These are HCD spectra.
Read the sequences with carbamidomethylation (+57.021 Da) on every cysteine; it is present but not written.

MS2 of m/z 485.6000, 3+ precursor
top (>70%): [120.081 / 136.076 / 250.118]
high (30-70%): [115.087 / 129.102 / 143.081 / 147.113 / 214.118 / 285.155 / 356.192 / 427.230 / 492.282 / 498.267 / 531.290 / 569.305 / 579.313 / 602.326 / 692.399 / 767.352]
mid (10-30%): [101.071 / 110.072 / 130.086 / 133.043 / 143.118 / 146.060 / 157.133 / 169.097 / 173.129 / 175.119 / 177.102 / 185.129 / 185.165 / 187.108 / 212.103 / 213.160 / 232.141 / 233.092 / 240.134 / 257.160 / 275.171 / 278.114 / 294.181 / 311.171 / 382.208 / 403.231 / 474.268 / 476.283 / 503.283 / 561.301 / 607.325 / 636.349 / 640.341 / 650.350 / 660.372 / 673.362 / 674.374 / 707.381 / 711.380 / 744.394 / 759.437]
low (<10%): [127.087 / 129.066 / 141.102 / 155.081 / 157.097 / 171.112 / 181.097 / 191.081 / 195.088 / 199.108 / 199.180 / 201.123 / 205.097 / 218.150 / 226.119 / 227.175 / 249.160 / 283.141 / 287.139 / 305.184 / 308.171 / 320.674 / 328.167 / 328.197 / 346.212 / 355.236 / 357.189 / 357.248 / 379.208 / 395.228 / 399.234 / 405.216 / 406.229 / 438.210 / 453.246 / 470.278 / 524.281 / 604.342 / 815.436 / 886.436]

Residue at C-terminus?
That is lysine (K).

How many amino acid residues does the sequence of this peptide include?
The peptide is 20 residues long.

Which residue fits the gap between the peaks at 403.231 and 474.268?
The residue mass of alanine (A) is 71.037, which matches the gap of 71.037.

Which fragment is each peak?
147.11: y1 +K, 218.15: y2 +A, 275.17: y3 +G, 346.21: y4 +A, 403.23: y5 +G, 474.27: y6 +A, 531.29: y7 +G, 602.33: y8 +A, 673.36: y9 +A, 744.39: y10 +A, 815.44: y11 +A, 143.08: b2 +AA, 214.12: b3 +A, 285.16: b4 +A, 356.19: b5 +A, 427.23: b6 +A, 498.27: b7 +A, 569.31: b8 +A, 640.34: b9 +A, 711.38: b10 +A, 129.10: y1-H2O, 130.09: y1-NH3, 201.12: y2-NH3, 257.16: y3-H2O, 328.20: y4-H2O, 115.09: a2, 399.23: a6

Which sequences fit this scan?
- AAAAAAAAAAAAAGAGAGAK: strong, 90%

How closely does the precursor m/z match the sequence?
That is an error of +9.9 ppm, since the calculated m/z is 485.5952.

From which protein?
Solute carrier family 12 member 2 (SLC12A2, P55011), residues 95 to 114.

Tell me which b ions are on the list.
b2, b3, b4, b5, b6, b7, b8, b9 and b10.